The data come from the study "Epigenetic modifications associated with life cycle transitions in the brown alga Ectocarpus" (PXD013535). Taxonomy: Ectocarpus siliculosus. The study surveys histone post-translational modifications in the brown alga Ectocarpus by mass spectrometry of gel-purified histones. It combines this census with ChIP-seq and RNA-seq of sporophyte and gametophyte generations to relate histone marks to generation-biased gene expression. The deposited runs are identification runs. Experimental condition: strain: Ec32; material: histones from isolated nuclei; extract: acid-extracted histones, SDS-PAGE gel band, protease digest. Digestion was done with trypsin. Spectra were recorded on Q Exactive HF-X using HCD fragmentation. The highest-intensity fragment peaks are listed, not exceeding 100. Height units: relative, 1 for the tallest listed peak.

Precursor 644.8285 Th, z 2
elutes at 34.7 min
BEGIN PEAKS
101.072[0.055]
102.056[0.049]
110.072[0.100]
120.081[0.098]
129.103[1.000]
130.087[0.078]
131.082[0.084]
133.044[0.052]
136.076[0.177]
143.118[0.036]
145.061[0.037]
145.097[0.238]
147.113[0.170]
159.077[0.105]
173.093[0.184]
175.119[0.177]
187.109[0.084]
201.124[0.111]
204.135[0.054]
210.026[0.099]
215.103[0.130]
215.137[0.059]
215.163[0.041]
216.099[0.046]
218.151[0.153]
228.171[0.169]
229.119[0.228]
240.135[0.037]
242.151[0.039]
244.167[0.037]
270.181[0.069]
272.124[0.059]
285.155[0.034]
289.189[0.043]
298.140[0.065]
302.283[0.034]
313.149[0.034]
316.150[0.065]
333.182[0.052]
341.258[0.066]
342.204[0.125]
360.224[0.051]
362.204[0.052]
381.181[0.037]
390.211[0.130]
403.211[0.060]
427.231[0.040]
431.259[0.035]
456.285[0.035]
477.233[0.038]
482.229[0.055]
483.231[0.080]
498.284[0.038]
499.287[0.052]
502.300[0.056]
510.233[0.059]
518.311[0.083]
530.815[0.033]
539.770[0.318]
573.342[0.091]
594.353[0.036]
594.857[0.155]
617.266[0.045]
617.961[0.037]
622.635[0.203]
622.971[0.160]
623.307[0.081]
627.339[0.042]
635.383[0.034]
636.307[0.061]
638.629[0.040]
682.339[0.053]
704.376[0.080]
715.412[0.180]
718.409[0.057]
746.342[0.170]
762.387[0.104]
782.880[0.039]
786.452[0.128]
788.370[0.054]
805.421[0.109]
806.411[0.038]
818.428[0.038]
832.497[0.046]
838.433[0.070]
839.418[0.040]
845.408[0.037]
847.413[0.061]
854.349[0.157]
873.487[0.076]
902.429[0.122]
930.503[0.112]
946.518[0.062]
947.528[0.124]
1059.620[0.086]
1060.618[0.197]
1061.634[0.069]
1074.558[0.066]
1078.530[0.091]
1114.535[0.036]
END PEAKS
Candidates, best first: {"VDGSGSAAAAAAAAAK": "99%"}
PTMs: none; Molecular formula: C52H89N17O21; Error: +0.4 ppm; Matched intensity: 28%; Bonds covered: 13 of 15; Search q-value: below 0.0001; Organism: Ectocarpus siliculosus; Stretches of unproven order: V1-D2
Fragment matches: 129.103 y1-H2O | 130.087 y1-NH3 | 147.113 y1 | 187.109 a2 | 201.124 y2-NH3 | 215.103 b2 | 218.151 y2 | 272.124 b3 | 289.189 y3 | 360.224 y4 | 431.259 y5 | 502.300 y6 | 573.342 y7 | 715.412 y9 | 786.452 y10 | 873.487 y11 | 930.503 y12 | 1074.558 y14
Further peaks fit a co-eluting peptide: VKIDILKDSQK, charge 2, m/z 643.89; its peaks: 228.171 b2 | 341.258 b3 | 362.204 y3 | 456.285 b4 | 477.233 y4 | 718.409 y6 | 946.518 y8